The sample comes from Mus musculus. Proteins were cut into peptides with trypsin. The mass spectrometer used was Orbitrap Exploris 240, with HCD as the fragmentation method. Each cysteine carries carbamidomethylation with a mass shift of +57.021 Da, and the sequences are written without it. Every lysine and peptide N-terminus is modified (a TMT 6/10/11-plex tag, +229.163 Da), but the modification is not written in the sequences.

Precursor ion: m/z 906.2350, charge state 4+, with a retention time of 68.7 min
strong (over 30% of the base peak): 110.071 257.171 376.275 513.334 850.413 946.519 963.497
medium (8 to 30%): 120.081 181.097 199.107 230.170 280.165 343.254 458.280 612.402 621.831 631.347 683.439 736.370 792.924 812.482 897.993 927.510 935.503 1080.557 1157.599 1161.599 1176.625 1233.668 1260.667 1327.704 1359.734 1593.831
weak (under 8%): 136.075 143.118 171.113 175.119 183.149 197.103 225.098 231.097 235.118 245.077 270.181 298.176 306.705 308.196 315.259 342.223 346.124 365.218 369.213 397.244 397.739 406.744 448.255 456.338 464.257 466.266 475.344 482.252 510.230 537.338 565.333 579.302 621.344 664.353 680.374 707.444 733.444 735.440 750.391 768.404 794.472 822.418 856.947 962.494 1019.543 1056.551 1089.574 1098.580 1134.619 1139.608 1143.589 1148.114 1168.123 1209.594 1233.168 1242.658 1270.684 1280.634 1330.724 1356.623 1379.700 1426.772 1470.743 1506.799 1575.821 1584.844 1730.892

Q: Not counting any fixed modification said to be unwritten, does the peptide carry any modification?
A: No, none.

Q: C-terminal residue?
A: Lysine (K)

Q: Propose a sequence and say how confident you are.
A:
  LDYDNIPTVVFSHPPIGTVGLTEDEAVHK (confidence 0.99)

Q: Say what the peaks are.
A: imm H (110.071); imm F (120.081); imm Y (136.075); internal-IG-CO (143.118); internal-IG (171.113); internal-PT-H2O (181.097); internal-SH-CO (197.103); internal-PT (199.107); internal-SH (225.098); whole tag (230.170); internal-TE (231.097); internal-HP (235.118); internal-ED (245.077); y2^2 (257.171); internal-VGL (270.181); internal-PTV-H2O (280.165); internal-PTV (298.176); y3^2 (306.705); internal-PPI (308.196); a1 (315.259); y4^2 (342.223); b1 (343.254); internal-TED (346.124); internal-PPIG (365.218); internal-PIGT (369.213); y1 (376.275); internal-PTVV (397.244); y5-H2O^2 (397.739); y5^2 (406.744); b2 (458.280); y6^2 (464.257); internal-PPIGT (466.266); y2 (513.334); internal-PPIGTV (565.333); y8^2 (579.302); y3 (612.402); b3 (621.344); y16^3 (631.347); y10^2 (664.353); y4 (683.439); b4 (736.370); y13^2 (792.924); y5-H2O (794.472); y5 (812.482); a5 (822.418); b5 (850.413); b13-H2O^2 (856.947); y15^2 (897.993); y6 (927.510); a6 (935.503); y16^2 (946.519); b6 (963.497); b16^2 (1019.543); y7 (1056.551); b18-H2O^2 (1089.574); b18^2 (1098.580); b8-H2O (1143.589); b19^2 (1148.114); y8 (1157.599); b8 (1161.599); b20^2 (1176.625); b21^2 (1233.168); b21^2 M+1 (1233.668); b9-H2O (1242.658); b9 (1260.667); y9 (1270.684); y10 (1327.704); b10 (1359.734); y11 (1426.772); b11 (1506.799); b12-H2O (1575.821); y13 (1584.844); b12 (1593.831); b13 (1730.892)

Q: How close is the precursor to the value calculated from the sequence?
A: With a calculated m/z of 906.2356, the error comes to -0.6 ppm.

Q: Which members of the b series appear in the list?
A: b1, b2, b3, b4, b5, b6, b8, b9, b10, b11, b12, b13, b16, b18, b19, b20 and b21.